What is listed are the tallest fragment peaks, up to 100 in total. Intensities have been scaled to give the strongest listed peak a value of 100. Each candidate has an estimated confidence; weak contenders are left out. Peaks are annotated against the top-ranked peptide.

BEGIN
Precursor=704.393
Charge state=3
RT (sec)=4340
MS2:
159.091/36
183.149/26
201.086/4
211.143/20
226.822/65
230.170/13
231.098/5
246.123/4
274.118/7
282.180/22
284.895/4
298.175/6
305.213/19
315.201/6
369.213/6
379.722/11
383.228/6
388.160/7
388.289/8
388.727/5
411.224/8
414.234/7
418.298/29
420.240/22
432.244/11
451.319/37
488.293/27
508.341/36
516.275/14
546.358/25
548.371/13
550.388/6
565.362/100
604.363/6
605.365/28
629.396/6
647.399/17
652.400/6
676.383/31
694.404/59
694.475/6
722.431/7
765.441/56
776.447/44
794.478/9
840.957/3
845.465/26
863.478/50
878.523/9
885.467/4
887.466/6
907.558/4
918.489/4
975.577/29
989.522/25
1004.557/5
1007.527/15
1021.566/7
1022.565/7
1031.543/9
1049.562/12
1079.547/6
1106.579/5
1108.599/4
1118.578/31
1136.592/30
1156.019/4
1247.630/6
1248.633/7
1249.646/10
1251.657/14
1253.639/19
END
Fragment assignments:
  451.32 y1 +K(+304.21)
  508.34 y2 +G
  565.36 y3 +G
  694.40 y4 +Q(+0.98)
  765.44 y5 +A
  383.23 y5²⁺
  878.52 y6 +L
  975.58 y7 +P
  488.29 y7²⁺
  418.30 b1 +(+304.21)-I
  546.36 b2 +Q
  647.40 b3 +T
  776.45 b4 +E
  863.48 b5 +S
  1049.56 b6 +W
  1136.59 b7 +S
  629.40 b3-H2O
  845.47 b5-H2O
  1031.54 b6-H2O
  1118.58 b7-H2O
  1021.57 a6
  1108.60 a7
  183.15 internal PL-CO
  201.09 internal AQ(+0.98)
  211.14 internal PL
  231.10 internal TE
  246.12 internal SW-CO
  274.12 internal SW
  282.18 internal PLA
  298.18 internal SPL
  369.21 internal SPLA
  411.22 internal PLAQ(+0.98)
  159.09 W immonium
  305.21 cleaved tag
  1022.57 a6 isotope
Peptide: (+304.21)-IQTESWSPLAQ(+0.98)GGK(+304.21)
Reliability: 99%
PTMs: a TMTpro tag on the N-terminus, deamidation on Q11 and a TMTpro tag on K14; Backbone bonds with an ion: 13 of 13; Order not fixed by the main ion series: none

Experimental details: Protease: trypsin. Instrument used: Orbitrap Fusion Lumos.